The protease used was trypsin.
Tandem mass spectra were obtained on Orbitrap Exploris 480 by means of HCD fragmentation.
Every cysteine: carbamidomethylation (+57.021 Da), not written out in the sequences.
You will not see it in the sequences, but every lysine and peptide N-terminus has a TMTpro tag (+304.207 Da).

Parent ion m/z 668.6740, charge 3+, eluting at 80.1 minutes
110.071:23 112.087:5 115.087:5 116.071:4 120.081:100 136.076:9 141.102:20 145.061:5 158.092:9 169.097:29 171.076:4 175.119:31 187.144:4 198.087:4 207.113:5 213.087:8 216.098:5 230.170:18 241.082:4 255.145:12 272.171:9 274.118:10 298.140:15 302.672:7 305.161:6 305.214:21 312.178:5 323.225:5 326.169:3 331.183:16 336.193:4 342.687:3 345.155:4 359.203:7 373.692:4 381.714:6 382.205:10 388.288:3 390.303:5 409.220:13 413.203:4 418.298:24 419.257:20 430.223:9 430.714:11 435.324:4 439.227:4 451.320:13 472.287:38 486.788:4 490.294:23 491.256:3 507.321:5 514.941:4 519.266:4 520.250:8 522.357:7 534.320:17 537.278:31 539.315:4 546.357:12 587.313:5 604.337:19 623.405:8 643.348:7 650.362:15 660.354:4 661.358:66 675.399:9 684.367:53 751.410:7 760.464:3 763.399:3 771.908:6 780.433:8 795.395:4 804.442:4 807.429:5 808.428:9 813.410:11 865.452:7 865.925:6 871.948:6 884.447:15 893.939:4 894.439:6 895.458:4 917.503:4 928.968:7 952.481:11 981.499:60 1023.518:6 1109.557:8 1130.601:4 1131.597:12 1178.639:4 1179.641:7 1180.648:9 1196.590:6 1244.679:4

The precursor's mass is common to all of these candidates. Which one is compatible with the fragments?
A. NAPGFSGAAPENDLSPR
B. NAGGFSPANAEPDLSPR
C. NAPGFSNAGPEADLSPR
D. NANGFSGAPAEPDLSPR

D (NANGFSGAPAEPDLSPR).

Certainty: high, 99%
Peak assignments:
112.09 R-NH3 immonium
120.08 F immonium
141.10 internal AP-CO
145.06 internal SG
158.09 y_1-NH3
169.10 internal AP
175.12 y_1
198.09 internal SGA-H2O
213.09 internal PD
216.10 internal SGA
255.15 y_2-NH3
272.17 y_2
298.14 internal PAE
305.21 tag ion
326.17 internal PDL
342.69 y_6++
359.20 y_3
413.20 internal PDLS
419.26 b_1
472.29 y_4
490.29 b_2
491.26 y_9++
587.31 y_5
604.34 b_3
643.35 b_4-H2O
661.36 b_4
684.37 y_6
780.43 a_5
795.40 y_7-H2O
808.43 b_5
813.41 y_7
884.45 y_8
895.46 b_6
952.48 b_7
981.50 y_9
1023.52 b_8
1109.56 y_11
1196.59 y_12